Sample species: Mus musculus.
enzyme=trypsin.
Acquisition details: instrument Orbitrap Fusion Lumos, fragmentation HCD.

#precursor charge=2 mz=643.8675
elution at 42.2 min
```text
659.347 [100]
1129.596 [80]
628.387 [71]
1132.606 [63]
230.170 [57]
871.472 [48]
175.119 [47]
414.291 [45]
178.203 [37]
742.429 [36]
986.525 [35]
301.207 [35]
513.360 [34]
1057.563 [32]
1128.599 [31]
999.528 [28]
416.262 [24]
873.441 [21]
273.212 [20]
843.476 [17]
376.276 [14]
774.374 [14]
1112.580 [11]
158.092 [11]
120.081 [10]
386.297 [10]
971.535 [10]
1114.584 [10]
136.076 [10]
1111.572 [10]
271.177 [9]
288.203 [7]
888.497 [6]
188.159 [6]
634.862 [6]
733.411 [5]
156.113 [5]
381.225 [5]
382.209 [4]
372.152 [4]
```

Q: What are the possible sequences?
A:
  [TMT6plex]-ALVDNEQLR, high

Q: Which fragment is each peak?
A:
* 175.119 = y1
* 288.203 = y2
* 416.262 = y3
* 659.347 = y5
* 774.374 = y6
* 873.441 = y7
* 986.525 = y8
* 301.207 = b1
* 414.291 = b2
* 513.360 = b3
* 628.387 = b4
* 742.429 = b5
* 871.472 = b6
* 999.528 = b7
* 158.092 = y1-NH3
* 271.177 = y2-NH3
* 273.212 = a1
* 386.297 = a2
* 843.476 = a6
* 971.535 = a7
* 634.862 = p-H2O²⁺
* 372.152 = NEQ internal
* 230.170 = cleaved tag

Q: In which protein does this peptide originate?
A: Huntingtin-interacting protein 1-related protein (Hip1r, Q9JKY5), residues 405 to 413.

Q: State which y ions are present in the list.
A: y1, y2, y3, y5, y6, y7 and y8.